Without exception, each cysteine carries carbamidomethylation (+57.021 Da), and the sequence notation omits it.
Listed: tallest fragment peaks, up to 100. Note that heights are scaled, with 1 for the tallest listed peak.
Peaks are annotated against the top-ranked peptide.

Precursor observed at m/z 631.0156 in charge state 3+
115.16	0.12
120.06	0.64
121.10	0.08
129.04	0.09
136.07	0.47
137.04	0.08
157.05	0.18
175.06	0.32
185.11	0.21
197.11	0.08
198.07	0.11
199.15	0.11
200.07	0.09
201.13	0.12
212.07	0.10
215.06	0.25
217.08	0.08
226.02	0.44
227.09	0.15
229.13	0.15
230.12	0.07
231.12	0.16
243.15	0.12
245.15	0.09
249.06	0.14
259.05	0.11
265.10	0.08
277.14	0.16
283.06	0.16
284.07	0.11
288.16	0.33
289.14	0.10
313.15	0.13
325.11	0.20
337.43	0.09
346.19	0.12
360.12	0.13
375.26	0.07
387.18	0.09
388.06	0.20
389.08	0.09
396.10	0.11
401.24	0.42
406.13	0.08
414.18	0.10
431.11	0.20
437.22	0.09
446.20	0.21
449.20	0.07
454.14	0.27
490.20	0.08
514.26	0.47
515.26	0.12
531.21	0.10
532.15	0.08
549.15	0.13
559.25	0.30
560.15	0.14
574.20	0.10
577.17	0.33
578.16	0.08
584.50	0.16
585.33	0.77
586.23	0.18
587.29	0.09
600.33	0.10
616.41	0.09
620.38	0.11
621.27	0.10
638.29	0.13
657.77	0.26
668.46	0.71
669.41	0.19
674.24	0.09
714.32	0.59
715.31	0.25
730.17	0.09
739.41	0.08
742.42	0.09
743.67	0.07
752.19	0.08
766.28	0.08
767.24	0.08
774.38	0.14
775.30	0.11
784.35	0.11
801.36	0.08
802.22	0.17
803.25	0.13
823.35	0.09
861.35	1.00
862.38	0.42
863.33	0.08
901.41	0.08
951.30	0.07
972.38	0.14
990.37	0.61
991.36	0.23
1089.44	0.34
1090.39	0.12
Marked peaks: [(175.06, "y1"), (288.16, "y2"), (401.24, "y3"), (514.26, "y4"), (585.33, "y5"), (714.32, "y6"), (861.35, "y7"), (990.37, "y8"), (1089.44, "y9"), (657.77, "y11^2+"), (739.41, "y12^2+"), (185.11, "b2"), (313.15, "b3"), (414.18, "b4"), (577.17, "b5"), (674.24, "b6"), (901.41, "b8"), (396.10, "b4-H2O"), (559.25, "b5-H2O"), (784.35, "b7-H2O"), (802.22, "b7 or b14^2+"), (120.06, "imm. F"), (136.07, "imm. Y"), (515.26, "y4 isotope"), (560.15, "b5-H2O isotope"), (578.16, "b5 isotope"), (586.23, "y5 isotope"), (715.31, "y6 isotope"), (862.38, "y7 isotope"), (991.36, "y8 isotope"), (1090.39, "y9 isotope")]
Peptide matches:
1) LAQTYPQVEFEALLIR (near certain, 99%)
Mods: none
Chemical formula: C88H139N21O25
Calculated monoisotopic mass: 1890.0251 Da
Precursor error: -0.1 ppm
Bond coverage: 14 of 15
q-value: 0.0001
Residues whose order the peaks leave open: L1-A2

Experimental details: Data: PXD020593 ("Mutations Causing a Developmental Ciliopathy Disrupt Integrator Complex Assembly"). The study's record names Drosophila melanogaster and Homo sapiens. Digestion: trypsin. Source instrument: Orbitrap Fusion. Expect fragment mass errors of up to 0.5 m/z.